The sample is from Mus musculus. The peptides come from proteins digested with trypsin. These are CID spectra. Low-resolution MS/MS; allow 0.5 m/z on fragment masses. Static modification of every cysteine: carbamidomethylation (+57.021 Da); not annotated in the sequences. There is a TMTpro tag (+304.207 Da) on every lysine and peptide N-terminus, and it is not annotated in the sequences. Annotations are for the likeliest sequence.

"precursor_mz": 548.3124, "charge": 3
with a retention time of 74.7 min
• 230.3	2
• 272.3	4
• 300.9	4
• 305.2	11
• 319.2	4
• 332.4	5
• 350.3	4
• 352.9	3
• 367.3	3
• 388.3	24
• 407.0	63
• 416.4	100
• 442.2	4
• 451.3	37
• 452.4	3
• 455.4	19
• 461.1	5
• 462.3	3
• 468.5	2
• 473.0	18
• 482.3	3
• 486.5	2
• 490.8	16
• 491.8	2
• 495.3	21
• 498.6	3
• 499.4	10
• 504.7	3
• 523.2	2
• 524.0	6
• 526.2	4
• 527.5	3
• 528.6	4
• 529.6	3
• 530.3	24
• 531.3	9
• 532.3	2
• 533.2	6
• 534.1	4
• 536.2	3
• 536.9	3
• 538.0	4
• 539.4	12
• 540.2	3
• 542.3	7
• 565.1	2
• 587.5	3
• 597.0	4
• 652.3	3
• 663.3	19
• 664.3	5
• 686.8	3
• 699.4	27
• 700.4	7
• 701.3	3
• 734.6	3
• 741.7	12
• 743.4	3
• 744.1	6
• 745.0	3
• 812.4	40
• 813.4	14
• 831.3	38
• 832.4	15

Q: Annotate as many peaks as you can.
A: 272.3 y2 +PR | 663.3 y5 +PLT(ph) | 831.3 y7 +PA | 416.4 y7^2 | 473.0 y8^2 +L | 699.4 b4 | 812.4 b5 +L | 455.4 b6^2 +P | 490.8 b7^2 +A | 539.4 b8^2 +P | 530.3 b8-H2O^2 | 407.0 b5^2 or y7-H2O^2 | 664.3 y5 isotope | 700.4 b4 isotope | 813.4 b5 isotope | 832.4 y7 isotope

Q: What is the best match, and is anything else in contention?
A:
1. TPPVLPAPLT(ph)PR: very high

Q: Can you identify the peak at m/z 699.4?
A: m/z 699.4 represents b4, namely the first 4 residues (TPPV), charge 1+.